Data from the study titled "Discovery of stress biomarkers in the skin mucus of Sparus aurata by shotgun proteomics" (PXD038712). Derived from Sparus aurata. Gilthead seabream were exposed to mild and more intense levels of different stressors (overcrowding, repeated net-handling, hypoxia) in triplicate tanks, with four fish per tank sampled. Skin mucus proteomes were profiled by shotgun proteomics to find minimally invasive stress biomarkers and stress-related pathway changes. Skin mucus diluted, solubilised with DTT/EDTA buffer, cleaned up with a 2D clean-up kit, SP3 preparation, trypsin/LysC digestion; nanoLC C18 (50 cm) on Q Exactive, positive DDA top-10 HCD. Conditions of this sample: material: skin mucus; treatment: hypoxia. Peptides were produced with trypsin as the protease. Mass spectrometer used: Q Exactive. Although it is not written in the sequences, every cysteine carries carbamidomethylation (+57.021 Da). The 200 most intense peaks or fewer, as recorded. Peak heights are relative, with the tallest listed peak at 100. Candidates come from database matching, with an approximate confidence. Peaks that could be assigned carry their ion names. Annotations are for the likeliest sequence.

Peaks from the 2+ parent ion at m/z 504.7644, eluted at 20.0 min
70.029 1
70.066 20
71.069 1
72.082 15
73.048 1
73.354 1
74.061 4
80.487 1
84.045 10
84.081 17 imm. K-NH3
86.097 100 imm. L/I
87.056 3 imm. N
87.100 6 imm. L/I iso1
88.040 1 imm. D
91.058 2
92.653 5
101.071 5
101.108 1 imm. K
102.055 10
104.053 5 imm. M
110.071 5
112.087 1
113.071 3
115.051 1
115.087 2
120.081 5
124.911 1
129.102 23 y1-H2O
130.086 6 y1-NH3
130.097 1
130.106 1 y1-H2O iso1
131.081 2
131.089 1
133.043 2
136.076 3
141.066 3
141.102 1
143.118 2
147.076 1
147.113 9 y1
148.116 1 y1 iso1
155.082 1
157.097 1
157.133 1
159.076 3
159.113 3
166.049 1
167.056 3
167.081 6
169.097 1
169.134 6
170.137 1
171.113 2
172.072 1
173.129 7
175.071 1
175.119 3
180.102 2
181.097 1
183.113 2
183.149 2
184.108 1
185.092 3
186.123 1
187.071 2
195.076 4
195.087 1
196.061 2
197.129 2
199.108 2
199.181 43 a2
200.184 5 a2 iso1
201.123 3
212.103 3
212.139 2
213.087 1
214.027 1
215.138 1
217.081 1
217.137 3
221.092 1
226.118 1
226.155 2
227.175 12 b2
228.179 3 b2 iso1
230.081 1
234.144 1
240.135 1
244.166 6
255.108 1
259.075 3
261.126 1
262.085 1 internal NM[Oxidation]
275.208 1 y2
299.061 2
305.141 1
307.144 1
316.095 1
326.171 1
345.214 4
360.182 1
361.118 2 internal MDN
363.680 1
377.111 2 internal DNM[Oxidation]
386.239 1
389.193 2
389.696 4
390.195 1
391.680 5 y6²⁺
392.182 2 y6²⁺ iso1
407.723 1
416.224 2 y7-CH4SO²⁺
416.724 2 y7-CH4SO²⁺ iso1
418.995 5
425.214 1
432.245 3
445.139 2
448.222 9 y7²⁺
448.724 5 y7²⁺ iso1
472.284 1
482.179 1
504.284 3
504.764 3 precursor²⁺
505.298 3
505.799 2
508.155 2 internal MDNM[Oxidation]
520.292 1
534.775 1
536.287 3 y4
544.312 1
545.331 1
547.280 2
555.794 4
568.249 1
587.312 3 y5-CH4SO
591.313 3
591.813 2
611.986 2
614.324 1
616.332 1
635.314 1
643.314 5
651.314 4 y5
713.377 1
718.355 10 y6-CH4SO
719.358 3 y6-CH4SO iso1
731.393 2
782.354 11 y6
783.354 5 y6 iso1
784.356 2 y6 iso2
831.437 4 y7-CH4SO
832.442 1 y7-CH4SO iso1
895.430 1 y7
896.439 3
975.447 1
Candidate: ILMDNM[Oxidation]KK, high, 95%
Mods: oxidation on M6
Theoretical neutral mass: 1007.5144 Da
Mass error: -0.1 ppm
Share of listed intensity explained: 53%
Bond coverage: 6 of 7
Precursor neutral mass: 1007.514 Da